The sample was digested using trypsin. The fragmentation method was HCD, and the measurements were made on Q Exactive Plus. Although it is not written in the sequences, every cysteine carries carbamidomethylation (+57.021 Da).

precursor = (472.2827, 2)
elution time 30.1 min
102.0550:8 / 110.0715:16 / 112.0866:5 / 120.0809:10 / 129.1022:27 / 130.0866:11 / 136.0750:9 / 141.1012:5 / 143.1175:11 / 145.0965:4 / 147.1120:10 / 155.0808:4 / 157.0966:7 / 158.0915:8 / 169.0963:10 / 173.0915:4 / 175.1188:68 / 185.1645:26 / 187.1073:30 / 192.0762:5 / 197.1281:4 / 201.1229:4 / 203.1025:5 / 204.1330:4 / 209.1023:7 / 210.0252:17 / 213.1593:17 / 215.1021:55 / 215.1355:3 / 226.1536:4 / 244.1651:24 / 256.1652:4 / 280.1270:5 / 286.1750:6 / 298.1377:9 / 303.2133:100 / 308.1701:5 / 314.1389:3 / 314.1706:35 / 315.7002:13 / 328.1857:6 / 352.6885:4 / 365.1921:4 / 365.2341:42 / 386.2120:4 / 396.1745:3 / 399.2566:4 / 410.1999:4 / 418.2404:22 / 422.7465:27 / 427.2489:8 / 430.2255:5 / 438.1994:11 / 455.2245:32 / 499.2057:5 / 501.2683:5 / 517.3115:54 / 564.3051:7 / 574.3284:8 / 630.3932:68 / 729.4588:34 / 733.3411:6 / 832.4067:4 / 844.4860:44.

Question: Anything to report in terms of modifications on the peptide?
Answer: No modifications to list.

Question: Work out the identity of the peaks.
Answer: R-NH3 immonium at 112.0866, y1-NH3 at 158.0915, y1 at 175.1188, internal VL-CO at 185.1645, a2 at 187.1073, internal VL at 213.1593, b2 at 215.1021, a3 at 286.1750, y2 at 303.2133, b3 at 314.1706, y5²⁺ at 315.7002, internal DVL at 328.1857, y6²⁺ at 365.2341, y3 at 418.2404, y7²⁺ at 422.7465, y4 at 517.3115, y5 at 630.3932, y6 at 729.4588, y7 at 844.4860

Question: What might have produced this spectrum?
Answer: VDVLVDKR
Posterior probability: 99%

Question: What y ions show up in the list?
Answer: y1, y2, y3, y4, y5, y6 and y7.

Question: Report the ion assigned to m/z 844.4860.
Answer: The annotation at m/z 844.4860 is y7, which stands for the last 7 residues (DVLVDKR), charge 1+.

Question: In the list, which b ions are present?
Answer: b2 and b3.